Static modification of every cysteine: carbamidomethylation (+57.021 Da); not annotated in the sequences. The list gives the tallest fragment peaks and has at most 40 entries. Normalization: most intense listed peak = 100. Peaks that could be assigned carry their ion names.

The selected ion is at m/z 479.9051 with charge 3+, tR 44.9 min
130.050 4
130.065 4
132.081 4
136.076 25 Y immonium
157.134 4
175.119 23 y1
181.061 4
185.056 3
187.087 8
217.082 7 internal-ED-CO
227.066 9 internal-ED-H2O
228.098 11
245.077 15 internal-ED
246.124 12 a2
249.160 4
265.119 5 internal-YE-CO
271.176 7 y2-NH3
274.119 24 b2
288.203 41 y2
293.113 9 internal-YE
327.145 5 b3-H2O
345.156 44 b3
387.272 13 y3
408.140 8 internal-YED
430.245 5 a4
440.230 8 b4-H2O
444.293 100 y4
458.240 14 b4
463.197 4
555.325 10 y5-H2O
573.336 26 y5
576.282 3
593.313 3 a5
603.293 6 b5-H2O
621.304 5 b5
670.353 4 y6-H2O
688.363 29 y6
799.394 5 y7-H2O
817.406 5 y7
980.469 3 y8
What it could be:
1. SWALYEDEGVIR [99%]
Mods: none | Molecular formula: C65H96N16O21 | Mass error: -0.1 ppm | Bond coverage: 10 of 11 | Protein match: NCK-interacting protein with SH3 domain (NCKIPSD, Q9NZQ3) | Position in protein: 400-411 | Species: Homo sapiens | Measured neutral mass: 1436.693 Da

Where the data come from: The sample analysed here came from Homo sapiens. The proteins underwent trypsin digestion. For these spectra the fragmentation method was HCD.